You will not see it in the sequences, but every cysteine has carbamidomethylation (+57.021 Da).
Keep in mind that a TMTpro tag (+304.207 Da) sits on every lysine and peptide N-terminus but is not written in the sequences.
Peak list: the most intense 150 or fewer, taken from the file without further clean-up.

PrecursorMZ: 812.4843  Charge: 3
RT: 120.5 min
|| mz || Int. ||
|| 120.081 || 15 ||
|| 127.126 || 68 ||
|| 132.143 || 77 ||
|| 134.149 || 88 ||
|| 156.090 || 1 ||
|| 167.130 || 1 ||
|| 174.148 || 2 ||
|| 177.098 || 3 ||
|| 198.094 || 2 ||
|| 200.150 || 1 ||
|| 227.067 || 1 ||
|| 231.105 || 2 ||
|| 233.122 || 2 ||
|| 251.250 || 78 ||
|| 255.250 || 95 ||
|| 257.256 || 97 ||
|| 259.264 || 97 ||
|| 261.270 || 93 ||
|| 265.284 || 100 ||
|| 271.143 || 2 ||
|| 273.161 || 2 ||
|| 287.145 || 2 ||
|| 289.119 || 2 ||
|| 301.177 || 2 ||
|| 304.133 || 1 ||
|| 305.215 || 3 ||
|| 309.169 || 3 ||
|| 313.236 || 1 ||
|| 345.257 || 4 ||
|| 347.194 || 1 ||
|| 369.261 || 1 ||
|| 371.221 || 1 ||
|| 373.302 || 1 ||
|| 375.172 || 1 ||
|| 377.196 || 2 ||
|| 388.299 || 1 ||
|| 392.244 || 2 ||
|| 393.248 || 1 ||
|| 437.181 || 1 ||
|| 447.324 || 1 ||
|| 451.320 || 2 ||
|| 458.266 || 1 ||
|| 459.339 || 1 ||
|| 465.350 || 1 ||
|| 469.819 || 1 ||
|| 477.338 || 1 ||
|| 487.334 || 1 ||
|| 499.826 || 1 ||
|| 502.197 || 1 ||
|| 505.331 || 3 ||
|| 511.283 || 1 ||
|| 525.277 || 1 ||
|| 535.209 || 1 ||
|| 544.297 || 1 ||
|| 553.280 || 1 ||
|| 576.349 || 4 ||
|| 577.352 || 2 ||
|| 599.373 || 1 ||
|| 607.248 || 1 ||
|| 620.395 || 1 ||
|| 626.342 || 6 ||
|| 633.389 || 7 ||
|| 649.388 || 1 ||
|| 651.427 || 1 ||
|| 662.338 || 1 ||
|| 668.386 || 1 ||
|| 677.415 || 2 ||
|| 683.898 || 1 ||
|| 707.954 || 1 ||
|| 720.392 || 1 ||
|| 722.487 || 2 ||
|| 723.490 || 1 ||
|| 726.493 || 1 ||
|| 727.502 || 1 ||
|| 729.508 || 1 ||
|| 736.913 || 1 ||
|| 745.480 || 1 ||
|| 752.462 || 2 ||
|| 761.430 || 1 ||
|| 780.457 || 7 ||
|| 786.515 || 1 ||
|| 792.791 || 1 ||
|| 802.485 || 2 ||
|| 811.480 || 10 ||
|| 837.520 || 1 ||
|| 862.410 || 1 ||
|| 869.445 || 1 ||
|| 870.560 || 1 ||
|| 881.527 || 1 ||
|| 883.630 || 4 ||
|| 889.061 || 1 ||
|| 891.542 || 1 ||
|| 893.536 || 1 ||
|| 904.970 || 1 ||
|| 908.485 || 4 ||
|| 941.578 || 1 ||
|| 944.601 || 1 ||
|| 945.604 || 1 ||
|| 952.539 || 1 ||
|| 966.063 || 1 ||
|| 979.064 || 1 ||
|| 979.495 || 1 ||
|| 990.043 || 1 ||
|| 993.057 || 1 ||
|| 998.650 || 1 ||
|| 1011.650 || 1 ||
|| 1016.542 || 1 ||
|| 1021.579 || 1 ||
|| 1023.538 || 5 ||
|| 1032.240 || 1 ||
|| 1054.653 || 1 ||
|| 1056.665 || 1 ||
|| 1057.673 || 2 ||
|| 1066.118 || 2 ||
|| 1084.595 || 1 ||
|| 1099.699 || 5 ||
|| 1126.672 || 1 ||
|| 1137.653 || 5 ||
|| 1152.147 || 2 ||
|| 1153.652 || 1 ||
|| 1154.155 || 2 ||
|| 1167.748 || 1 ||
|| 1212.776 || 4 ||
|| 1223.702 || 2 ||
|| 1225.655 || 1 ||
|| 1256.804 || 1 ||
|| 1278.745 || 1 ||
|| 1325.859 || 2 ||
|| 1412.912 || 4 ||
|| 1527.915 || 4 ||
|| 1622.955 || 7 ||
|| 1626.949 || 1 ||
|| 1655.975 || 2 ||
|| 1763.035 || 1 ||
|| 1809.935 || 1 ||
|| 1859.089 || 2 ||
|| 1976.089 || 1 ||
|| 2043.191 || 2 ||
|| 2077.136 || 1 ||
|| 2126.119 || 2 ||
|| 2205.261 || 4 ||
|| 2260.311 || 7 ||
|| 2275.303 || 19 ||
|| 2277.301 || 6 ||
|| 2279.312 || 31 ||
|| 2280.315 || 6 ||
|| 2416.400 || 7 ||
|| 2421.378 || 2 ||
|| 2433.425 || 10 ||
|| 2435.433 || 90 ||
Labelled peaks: y1 +K = 451.32, y2 +K = 883.63, y3 +D = 998.65, y3^2 = 499.83, y4 +T = 1099.70, y5 +L = 1212.78, y6 +I = 1325.86, y7 +S = 1412.91, y8 +D = 1527.92, y9 +Q = 1655.98, y12^2 +AGF = 966.06, b1 +S = 392.24, b2 +L = 505.33, b4 +AG = 633.39, b5 +F = 780.46, b7 +QD = 1023.54, b13^2 = 993.06, a2 = 477.34, a5 = 752.46, p = 2435.43, Imm-F = 120.08, whole tag = 305.22, tag reporter = 127.13, tag reporter = 132.14, tag reporter = 134.15, b1 13C = 393.25
Suggested sequence: SLAGFQDSILTDKK (0.90)
PTMs: only the fixed ones
Elemental formula: C91[13C]21H186N20[15N]6O32
Matched intensity: 33%
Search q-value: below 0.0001
Neutral mass: 2434.431 Da
Order not fixed by the main ion series: A3-G4

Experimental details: Sample: Cricetulus griseus. Sample details: run type: fraction series; strain: CHO-K1 GS; material: cells; extract: tryptic peptides, high pH reversed-phase fraction; fraction: fraction 4. Proteins were subjected to digestion with trypsin. Spectra were acquired on timsTOF Pro.